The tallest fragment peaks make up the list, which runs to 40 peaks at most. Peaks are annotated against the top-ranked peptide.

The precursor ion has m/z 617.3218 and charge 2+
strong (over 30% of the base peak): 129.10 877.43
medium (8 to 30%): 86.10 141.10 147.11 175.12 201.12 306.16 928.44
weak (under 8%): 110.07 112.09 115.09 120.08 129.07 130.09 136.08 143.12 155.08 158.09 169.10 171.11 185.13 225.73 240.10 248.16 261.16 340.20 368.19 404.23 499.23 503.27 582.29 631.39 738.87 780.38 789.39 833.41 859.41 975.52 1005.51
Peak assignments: 86.10 [immonium L/I], 129.10 [y1-H2O], 130.09 [y1-NH3], 147.11 [y1], 201.12 [a2], 248.16 [y2], 368.19 [internal PGNV], 499.23 [internal PGNVM], 503.27 [y9²⁺], 780.38 [y7], 859.41 [y8-H2O], 877.43 [y8], 1005.51 [y9]
Best hit: DIKPGNVMMTK
Posterior probability: 0.99
Calculated mass: 1232.6257 Da
Precursor error: +2.7 ppm
Matched intensity: 58%
Bonds covered: 5 of 10
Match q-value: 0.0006

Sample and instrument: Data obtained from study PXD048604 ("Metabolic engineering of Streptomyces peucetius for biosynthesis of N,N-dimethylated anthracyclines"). The sample is from Streptomyces peucetius subsp. caesius. Proteolytic enzyme: trypsin. Mass spectrometer: Q Exactive HF. Fragmentation method: HCD.